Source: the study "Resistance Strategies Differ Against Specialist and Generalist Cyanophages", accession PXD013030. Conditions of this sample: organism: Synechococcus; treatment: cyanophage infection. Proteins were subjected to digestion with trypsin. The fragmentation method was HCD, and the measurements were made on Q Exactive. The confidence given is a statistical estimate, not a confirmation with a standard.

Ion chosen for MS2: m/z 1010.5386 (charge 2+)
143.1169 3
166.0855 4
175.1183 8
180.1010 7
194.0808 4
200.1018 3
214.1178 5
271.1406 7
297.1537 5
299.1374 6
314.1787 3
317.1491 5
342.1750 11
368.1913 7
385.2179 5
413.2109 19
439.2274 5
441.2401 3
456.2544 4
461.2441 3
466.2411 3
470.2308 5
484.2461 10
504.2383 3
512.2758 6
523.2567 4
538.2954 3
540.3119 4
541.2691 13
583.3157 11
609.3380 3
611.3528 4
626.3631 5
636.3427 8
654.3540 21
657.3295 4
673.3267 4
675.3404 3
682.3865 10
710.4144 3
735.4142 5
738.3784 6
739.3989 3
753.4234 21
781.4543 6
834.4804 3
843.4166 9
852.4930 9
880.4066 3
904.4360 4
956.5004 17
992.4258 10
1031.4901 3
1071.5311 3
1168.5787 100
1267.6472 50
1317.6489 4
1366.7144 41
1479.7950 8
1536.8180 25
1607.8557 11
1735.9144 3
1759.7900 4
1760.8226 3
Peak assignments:
175.1183 → y1 +R
504.2383 → y4 +EAE
843.4166 → y7 +PLE
956.5004 → y8 +L
1071.5311 → y9 +D
1168.5787 → y10 +P
1267.6472 → y11 +V
1366.7144 → y12 +V
1479.7950 → y13 +L
1536.8180 → y14 +G
1607.8557 → y15 +A
1735.9144 → y17 +GA
214.1178 → b3 +AAA
342.1750 → b5 +AG
413.2109 → b6 +A
484.2461 → b7 +A
541.2691 → b8 +G
654.3540 → b9 +L
753.4234 → b10 +V
852.4930 → b11 +V
466.2411 → b7-H2O
523.2567 → b8-H2O
636.3427 → b9-H2O
735.4142 → b10-H2O
834.4804 → b11-H2O
314.1787 → a5
385.2179 → a6
456.2544 → a7
626.3631 → a9
200.1018 → int AAG
271.1406 → int AAAG
ID: AAAAGAAGLVVPDLPLEEAER
Match confidence: 99%
Modifications: none | Formula: C88H146N24O30 | Precursor error: -0.5 ppm | Cleavages seen: 14 of 20 | Observed mass: 2019.063 Da | Order not shown by the fragments: P15-E17, E18-E20